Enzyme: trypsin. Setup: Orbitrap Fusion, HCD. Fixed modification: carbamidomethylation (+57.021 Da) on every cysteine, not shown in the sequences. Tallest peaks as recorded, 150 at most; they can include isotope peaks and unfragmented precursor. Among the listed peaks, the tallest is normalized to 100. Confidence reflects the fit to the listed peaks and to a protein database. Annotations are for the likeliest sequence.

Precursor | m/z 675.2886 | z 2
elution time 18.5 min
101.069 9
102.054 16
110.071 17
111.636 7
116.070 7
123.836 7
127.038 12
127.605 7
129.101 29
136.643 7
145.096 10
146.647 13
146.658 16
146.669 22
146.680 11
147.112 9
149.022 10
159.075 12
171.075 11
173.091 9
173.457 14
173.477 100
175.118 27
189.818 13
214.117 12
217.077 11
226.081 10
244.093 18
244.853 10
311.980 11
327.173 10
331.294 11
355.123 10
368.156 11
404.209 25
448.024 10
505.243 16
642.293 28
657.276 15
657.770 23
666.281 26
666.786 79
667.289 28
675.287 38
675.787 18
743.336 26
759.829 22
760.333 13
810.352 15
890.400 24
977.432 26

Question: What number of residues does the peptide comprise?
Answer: Length: 11 residues.

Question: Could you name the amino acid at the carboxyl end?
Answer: R, that is, arginine.

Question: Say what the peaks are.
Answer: 102.05 is a1 | 110.07 is immonium H | 175.12 is y1 | 226.08 is b2-H2O | 244.09 is b2 | 355.12 is b3-H2O | 505.24 is y4 | 642.29 is y5 | 666.28 is precursor-H2O++ | 666.79 is precursor-NH3++ | 667.29 is precursor-NH3++ iso1 | 675.29 is precursor++ | 675.79 is precursor++ iso1 | 743.34 is y6 | 890.40 is y7 | 977.43 is y8

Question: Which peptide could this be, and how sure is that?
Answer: ENESFTHNTDR, near certain, 99%

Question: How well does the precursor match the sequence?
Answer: That is an error of -1.3 ppm, since the calculated m/z is 675.2895.

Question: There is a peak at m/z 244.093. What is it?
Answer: mz=244.093; ion=b2; description=the first 2 residues (EN), charge 1+

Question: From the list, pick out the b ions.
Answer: b2.

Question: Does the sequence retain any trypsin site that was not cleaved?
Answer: There are none.